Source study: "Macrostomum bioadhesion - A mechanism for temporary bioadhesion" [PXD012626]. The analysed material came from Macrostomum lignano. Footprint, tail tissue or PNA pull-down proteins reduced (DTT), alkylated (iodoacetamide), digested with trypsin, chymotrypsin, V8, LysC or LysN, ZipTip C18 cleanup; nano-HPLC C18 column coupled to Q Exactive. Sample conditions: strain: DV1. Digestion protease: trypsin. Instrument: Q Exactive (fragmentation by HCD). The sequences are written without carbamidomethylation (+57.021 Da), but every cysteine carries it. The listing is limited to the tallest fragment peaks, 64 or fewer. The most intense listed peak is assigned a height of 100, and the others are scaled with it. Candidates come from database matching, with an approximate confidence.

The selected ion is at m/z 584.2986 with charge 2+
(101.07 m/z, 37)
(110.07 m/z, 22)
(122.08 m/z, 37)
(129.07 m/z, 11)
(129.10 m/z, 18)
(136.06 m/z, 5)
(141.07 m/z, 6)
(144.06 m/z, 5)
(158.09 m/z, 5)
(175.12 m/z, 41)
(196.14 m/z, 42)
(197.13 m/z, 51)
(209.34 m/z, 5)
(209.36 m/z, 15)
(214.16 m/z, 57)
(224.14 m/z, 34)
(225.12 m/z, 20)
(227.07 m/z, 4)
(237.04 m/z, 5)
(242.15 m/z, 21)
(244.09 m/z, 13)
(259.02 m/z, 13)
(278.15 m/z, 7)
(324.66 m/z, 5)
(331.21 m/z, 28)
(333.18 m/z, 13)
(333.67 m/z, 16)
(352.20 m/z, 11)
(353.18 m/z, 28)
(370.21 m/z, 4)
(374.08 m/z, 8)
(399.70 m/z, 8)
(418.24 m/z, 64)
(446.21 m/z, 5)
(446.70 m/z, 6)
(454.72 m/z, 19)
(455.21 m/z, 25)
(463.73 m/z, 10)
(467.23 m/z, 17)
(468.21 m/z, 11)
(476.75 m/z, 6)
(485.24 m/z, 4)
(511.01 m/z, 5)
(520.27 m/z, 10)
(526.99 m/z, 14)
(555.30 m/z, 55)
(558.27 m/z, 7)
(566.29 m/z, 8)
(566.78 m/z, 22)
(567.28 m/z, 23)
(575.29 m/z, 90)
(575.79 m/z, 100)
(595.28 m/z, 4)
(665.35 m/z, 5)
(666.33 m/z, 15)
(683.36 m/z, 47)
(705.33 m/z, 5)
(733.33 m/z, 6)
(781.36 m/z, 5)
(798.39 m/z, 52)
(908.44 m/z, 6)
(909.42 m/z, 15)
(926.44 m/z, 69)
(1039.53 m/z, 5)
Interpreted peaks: 175.12 y1 +R; 331.21 y3 +GV; 418.24 y4 +S; 555.30 y5 +H; 278.15 y5²⁺; 683.36 y6 +Q; 798.39 y7 +D; 399.70 y7²⁺; 926.44 y8 +Q; 463.73 y8²⁺; 1039.53 y9 +L; 520.27 y9²⁺; 242.15 b2 +QL; 370.21 b3 +Q; 485.24 b4 +D; 158.09 y1-NH3; 665.35 y6-H2O; 666.33 y6-NH3; 333.18 y6-H2O²⁺; 333.67 y6-NH3²⁺; 781.36 y7-NH3; 908.44 y8-H2O; 909.42 y8-NH3; 454.72 y8-H2O²⁺; 455.21 y8-NH3²⁺; 224.14 b2-H2O; 225.12 b2-NH3; 352.20 b3-H2O; 353.18 b3-NH3; 467.23 b4-H2O; 468.21 b4-NH3; 595.28 b5-H2O; 733.33 b6-NH3; 101.07 a1; 214.16 a2; 575.29 precursor-H2O²⁺; 575.79 precursor-NH3²⁺; 244.09 internal-QD; 110.07 immonium H
Peptide: QLQDQHSGVR - 99%
Mods: none; Monoisotopic mass: 1166.5792 Da; Error: +2.9 ppm; Observed mass: 1166.583 Da